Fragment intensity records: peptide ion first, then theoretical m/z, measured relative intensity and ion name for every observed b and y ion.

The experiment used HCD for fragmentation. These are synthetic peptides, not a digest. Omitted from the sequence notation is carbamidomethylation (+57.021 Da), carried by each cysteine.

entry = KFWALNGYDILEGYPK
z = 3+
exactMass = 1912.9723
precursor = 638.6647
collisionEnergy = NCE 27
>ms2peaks
(147.113,158) "y1"
(244.166,595) "y2"
(276.171,109) "b2"
(353.692,90) "y6(2+)"
(407.229,93) "y3"
(409.221,80) "b7(2+)"
(462.250,91) "b3"
(464.250,354) "y4"
(467.748,84) "y8(2+)"
(533.287,174) "b4"
(548.267,129) "b9(2+)"
(549.279,48) "y9(2+)"
(593.293,736) "y5"
(604.809,38) "b10(2+)"
(646.371,202) "b5"
(706.377,1000) "y6"
(760.414,84) "b6"
(817.436,274) "b7"
(819.461,133) "y7"
(819.912,65) "y14(2+)"
(835.914,39) "b14(2+)"
(934.488,597) "y8"
(980.499,45) "b8"
(1095.526,615) "b9"
(1097.551,69) "y9"
(1154.573,45) "y10"
(1208.610,222) "b10"
END

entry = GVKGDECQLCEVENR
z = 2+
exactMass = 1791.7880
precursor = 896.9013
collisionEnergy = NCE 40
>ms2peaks
(157.097,45) "b2"
(175.119,708) "y1"
(289.162,1000) "y2"
(342.214,65) "b4"
(418.204,285) "y3"
(457.241,44) "b5"
(517.273,592) "y4"
(646.315,250) "y5"
(806.346,667) "y6"
(919.430,490) "y7"
(1047.489,293) "y8"
(1207.519,519) "y9"
(1336.562,400) "y10"
(1451.589,150) "y11"
(1508.610,605) "y12"
END

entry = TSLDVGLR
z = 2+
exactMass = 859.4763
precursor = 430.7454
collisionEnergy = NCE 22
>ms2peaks
(175.119,35) "y1"
(189.087,562) "b2"
(222.650,1) "y4(2+)"
(288.203,20) "y2"
(302.171,30) "b3"
(336.706,138) "y6(2+)"
(345.224,301) "y3"
(380.222,54) "y7(2+)"
(417.198,118) "b4"
(444.293,333) "y4"
(516.266,32) "b5"
(559.320,782) "y5"
(573.288,4) "b6"
(672.404,1000) "y6"
(759.436,217) "y7"
END

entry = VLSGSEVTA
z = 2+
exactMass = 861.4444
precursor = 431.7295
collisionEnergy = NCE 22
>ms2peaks
(191.103,293) "y2"
(213.160,1000) "b2"
(300.192,103) "b3"
(650.299,375) "y7"
(672.356,173) "b7"
END

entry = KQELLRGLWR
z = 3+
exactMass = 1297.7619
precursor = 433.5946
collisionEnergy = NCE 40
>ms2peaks
(175.119,666) "y1"
(237.645,6) "y3(2+)"
(257.161,26) "b2"
(344.206,41) "y5(2+)"
(361.198,152) "y2"
(386.203,13) "b3"
(400.748,89) "y6(2+)"
(457.290,328) "y7(2+)"
(469.793,6) "b8(2+)"
(474.282,78) "y3"
(499.287,20) "b4"
(521.811,503) "y8(2+)"
(531.304,501) "y4"
(585.841,1000) "y9(2+)"
(612.372,15) "b5"
(687.405,9) "y5"
END